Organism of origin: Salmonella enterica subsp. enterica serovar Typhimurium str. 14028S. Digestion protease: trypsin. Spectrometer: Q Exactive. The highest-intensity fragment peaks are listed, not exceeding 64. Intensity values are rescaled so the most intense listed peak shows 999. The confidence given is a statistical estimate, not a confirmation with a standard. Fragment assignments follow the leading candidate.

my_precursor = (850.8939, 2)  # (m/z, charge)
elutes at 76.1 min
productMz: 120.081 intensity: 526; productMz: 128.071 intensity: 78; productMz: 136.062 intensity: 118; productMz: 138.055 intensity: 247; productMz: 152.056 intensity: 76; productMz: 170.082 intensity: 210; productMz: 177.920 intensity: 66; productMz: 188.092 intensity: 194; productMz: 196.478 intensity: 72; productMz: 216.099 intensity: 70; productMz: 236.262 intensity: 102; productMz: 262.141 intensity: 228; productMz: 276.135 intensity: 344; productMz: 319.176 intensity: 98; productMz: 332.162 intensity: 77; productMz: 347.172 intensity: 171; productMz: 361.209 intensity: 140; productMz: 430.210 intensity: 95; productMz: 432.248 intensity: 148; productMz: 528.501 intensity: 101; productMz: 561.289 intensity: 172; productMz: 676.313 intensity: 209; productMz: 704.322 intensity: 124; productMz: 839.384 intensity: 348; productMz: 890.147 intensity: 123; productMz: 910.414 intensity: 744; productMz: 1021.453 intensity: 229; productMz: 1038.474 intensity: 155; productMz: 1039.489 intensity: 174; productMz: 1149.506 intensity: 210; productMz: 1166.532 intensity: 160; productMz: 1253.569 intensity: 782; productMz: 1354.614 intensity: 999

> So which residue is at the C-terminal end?
K, that is, lysine.

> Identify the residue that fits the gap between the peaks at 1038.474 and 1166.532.
Observed difference: 128.058. Matching residue: glutamine (Q). Residue mass: 128.059.

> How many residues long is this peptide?
It contains 16 residues.

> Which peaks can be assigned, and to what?
262.141 (y2) | 361.209 (y3) | 432.248 (y4) | 561.289 (y5) | 676.313 (y6) | 839.384 (y7) | 910.414 (y8) | 1038.474 (y9) | 1166.532 (y10) | 1253.569 (y11) | 1354.614 (y12) | 276.135 (b3) | 347.172 (b4) | 1021.453 (y9-NH3) | 1149.506 (y10-NH3) | 704.322 (y13-H2O 2+) | 430.210 (b5-H2O) | 319.176 (a4) | 216.099 (SQ internal) | 120.081 (immonium F)

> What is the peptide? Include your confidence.
AGFATSQQAYDEAVDK (prob. 0.99)

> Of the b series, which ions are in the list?
b3 and b4.

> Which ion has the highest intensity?
Assignment for m/z 1354.614: y12, i.e. the last 12 residues (TSQQAYDEAVDK), charge 1+.

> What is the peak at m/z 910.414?
For m/z 910.414, the assignment is y8: the last 8 residues (AYDEAVDK), charge 1+.

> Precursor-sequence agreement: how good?
Expected m/z 850.8917; deviation +2.5 ppm.